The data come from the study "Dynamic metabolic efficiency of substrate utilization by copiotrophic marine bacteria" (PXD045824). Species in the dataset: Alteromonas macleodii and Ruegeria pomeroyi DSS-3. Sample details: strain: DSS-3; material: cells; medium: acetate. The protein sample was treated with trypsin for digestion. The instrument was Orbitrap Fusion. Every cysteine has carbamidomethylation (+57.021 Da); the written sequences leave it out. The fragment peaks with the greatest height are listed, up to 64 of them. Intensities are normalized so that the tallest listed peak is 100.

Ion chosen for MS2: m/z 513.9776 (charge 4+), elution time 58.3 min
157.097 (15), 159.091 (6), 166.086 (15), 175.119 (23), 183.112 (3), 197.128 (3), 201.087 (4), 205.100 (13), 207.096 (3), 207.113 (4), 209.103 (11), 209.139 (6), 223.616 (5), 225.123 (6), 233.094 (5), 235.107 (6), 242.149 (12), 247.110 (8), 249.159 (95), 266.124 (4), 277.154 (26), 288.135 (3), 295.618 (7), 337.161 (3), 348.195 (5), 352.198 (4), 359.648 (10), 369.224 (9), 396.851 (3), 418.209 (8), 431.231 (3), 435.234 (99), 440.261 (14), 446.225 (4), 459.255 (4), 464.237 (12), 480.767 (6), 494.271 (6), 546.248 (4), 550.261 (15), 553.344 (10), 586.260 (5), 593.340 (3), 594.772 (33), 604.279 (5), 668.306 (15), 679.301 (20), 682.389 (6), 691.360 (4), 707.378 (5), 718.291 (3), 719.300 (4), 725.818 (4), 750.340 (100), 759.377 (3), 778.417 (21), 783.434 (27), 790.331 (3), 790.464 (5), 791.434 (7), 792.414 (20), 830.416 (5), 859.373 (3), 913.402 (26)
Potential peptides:
#1 GAHAHEDFPTRDDENWR [very high]
Formula: C87H121N29O30
Error: -1.0 ppm
Matched intensity: 14%
Backbone bonds with an ion: 8 of 16
Species: Ruegeria pomeroyi
Measured neutral mass: 2051.881 Da
Residues whose order the peaks leave open: G1-H3, H5-E6, T10-D13, E14-W16
Identified fragments: 159.091: W immonium, 175.119: y1, 266.124: b3, 337.161: b4, 359.648: b7++, 396.851: y9+++, 546.248: y8++, 586.260: y9-NH3++, 594.772: y9++, 604.279: y4, 668.306: y10++, 718.291: b7, 725.818: y11++
Likely co-fragmented peptide: LYAEDPYR [z=2] - 277.154: b2, 435.234: y3, 550.261: y4, 679.301: y5, 750.340: y6, 913.402: y7